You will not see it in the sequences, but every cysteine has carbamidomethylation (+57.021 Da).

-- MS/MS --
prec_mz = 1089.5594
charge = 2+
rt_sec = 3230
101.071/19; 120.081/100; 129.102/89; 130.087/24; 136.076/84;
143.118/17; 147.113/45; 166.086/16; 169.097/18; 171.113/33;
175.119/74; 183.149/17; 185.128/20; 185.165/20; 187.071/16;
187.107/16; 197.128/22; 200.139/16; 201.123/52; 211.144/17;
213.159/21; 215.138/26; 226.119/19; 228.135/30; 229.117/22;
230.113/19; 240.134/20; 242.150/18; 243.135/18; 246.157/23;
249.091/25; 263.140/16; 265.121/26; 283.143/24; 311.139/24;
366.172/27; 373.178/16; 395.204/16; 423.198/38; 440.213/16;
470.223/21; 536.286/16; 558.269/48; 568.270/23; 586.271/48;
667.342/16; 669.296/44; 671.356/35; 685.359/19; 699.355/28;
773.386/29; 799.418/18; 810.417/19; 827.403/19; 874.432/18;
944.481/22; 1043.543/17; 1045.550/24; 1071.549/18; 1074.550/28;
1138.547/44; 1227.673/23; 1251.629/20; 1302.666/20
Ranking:
  VAEGTQVLELPFKGDDITM(+15.99)V, probability 85%
  something unlisted, probability 15%
Modifications: oxidation on M19
Elemental formula: C96H156N22O33S
Calculated monoisotopic mass: 2177.0926 Da
Intensity explained: 25%
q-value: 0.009
Observed mass: 2177.104 Da
Specificity: one end was not made by the enzyme
Order not fixed by the main ion series: V1-A2, E3-V7, L8-E9, P11-I17, M19-V20
Fragment annotation:
Imm-Q: 101.071
Imm-F: 120.081
a2: 143.118
b2: 171.113
y2-CH4SO: 201.123
y2: 265.121
y3: 366.172
b5-H2O: 440.213
b6-H2O: 568.270
b7-H2O: 667.342
b7: 685.359
y10-CH4SO: 1074.550
y10: 1138.547
y11: 1251.629

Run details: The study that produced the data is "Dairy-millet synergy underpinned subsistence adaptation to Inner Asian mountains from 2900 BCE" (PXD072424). Palaeoproteomic analysis of archaeological human dental calculus from a long-used mountain cemetery, spanning about 3000 BCE to 1400 CE. It traces dairy consumption, including the milk species, over time alongside isotope evidence for millet consumption. Each run is calculus from one individual, with one individual injected twice. Sample details: organism: Homo sapiens; material: dental calculus; extract: EDTA demineralization, FASP tryptic digest. Digestion protease: trypsin. Run on Q Exactive HF.